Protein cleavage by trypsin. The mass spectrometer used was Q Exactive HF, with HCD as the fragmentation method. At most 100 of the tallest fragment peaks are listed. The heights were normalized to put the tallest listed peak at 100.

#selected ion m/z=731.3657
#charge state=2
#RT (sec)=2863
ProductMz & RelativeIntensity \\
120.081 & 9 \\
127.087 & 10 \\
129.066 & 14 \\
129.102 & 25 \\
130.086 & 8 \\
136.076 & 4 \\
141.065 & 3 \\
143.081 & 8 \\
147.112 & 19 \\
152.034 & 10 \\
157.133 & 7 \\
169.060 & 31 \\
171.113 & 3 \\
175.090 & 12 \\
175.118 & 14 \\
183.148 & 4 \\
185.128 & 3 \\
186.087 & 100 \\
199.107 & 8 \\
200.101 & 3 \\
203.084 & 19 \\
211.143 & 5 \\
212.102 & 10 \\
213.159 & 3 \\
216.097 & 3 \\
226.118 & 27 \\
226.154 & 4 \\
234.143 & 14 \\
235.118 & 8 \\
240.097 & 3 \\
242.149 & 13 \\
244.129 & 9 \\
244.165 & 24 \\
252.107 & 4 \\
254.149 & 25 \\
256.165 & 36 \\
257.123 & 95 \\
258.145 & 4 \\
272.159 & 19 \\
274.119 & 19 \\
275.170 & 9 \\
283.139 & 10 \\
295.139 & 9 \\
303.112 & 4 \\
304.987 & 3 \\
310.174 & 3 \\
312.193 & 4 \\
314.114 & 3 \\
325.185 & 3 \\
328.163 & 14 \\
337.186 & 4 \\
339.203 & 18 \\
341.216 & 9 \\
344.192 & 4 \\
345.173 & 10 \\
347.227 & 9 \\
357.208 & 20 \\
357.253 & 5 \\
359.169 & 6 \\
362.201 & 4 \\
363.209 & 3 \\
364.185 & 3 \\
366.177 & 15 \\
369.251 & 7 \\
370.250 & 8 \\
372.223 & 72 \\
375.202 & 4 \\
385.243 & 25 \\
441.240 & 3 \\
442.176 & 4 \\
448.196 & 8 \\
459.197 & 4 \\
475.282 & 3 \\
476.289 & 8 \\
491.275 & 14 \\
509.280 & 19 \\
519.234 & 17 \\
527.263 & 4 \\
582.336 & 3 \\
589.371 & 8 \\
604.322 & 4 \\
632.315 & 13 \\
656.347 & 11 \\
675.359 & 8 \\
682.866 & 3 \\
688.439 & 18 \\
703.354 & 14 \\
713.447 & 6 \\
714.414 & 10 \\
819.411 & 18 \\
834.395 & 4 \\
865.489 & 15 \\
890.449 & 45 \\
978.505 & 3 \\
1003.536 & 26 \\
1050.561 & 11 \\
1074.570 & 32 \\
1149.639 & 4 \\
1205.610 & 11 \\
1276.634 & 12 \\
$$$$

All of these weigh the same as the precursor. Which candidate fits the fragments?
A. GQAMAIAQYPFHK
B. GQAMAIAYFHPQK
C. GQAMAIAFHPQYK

The answer is GQAMAIAYFHPQK, option B. b and y ions matched to peaks: 10 for A, 14 for B and 11 for C.

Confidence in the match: 0.99
Labelled peaks:
| m/z | ion |
|---|---|
| 147.112 | y(1) |
| 275.170 | y(2) |
| 372.223 | y(3) |
| 509.280 | y(4) |
| 656.347 | y(5) |
| 819.411 | y(6) |
| 890.449 | y(7) |
| 1003.536 | y(8) |
| 1074.570 | y(9) |
| 1205.610 | y(10) |
| 1276.634 | y(11) |
| 186.087 | b(2) |
| 257.123 | b(3) |
| 459.197 | b(5) |
| 129.102 | y(1)-H2O |
| 130.086 | y(1)-NH3 |
| 258.145 | y(2)-NH3 |
| 169.060 | b(2)-NH3 |
| 240.097 | b(3)-NH3 |
| 442.176 | b(5)-NH3 |
| 157.133 | int. AI-CO |
| 175.090 | int. AM-CO |
| 185.128 | int. AI |
| 200.101 | int. QA |
| 203.084 | int. AM |
| 226.118 | int. PQ |
| 235.118 | int. HP |
| 256.165 | int. AIA |
| 274.119 | int. AMA |
| 448.196 | int. YFH |
| 519.234 | int. AYFH |
| 120.081 | imm(F) |
| 136.076 | imm(Y) |